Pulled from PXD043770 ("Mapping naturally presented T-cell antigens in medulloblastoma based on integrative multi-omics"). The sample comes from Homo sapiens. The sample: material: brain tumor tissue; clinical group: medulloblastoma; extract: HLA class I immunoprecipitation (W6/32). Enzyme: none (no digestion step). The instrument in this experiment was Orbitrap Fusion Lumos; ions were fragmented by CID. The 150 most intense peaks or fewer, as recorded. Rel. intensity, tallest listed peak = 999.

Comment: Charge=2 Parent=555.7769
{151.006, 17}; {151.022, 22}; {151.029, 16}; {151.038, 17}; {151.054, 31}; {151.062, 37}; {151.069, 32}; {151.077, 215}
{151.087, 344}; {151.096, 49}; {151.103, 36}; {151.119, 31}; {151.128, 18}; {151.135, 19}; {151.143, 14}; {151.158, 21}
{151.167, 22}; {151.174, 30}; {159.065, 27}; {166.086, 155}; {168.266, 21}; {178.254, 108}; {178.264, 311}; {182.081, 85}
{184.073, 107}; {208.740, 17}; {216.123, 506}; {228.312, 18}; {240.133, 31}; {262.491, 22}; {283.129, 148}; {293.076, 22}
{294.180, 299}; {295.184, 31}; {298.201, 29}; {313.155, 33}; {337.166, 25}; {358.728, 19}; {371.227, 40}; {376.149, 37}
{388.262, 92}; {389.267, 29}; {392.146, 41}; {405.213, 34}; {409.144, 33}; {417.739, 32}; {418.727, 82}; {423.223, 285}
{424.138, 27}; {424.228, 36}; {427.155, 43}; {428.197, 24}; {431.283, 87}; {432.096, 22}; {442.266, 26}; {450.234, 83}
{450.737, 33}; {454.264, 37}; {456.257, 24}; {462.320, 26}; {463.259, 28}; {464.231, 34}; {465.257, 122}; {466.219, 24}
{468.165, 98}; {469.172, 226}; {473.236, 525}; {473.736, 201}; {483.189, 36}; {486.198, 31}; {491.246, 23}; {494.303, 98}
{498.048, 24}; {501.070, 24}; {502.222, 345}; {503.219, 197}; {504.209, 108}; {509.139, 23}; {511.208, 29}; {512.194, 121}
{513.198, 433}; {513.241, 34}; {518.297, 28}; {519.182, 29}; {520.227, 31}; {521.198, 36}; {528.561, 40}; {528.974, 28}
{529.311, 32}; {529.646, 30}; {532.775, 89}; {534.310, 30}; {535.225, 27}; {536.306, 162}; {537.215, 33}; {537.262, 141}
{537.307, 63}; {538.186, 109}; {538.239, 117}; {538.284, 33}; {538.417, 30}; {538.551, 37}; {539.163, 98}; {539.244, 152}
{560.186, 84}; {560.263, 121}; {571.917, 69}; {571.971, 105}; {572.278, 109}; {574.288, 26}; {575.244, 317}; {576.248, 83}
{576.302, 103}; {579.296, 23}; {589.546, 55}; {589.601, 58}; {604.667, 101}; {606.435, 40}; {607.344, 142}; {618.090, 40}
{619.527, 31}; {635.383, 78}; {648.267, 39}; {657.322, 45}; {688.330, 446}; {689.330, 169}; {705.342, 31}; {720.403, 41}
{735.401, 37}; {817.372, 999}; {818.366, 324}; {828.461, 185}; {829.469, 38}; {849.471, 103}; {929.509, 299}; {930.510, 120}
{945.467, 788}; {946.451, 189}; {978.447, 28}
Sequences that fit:
1. [Gln->pyro-Glu]-QYTQALEKF, 0.99
Modifications: cyclisation to pyroglutamate on the N-terminus; Theoretical neutral mass: 1109.5393 Da; Mass error: -0.1 ppm; Share of listed intensity explained: 37%; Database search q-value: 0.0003; Species: Homo sapiens; Measured neutral mass: 1109.539 Da; Stretches of unproven order: Q1-Y2
What each peak is:
166.086,y1
294.180,y2
295.184,y2 isotope
371.227,int(LEK)
376.149,b3
405.213,y3-H2O
418.727,y7++
423.223,y3
424.228,y3 isotope
442.266,int(ALEK)
464.231,b8-H2O++
473.236,b8++
473.736,b8++ isotope
486.198,b4-H2O
504.209,b4
518.297,y4-H2O
536.306,y4
537.307,y4 isotope
575.244,b5
576.248,b5 isotope
607.344,y5
688.330,b6
689.330,b6 isotope
735.401,y6
817.372,b7
945.467,b8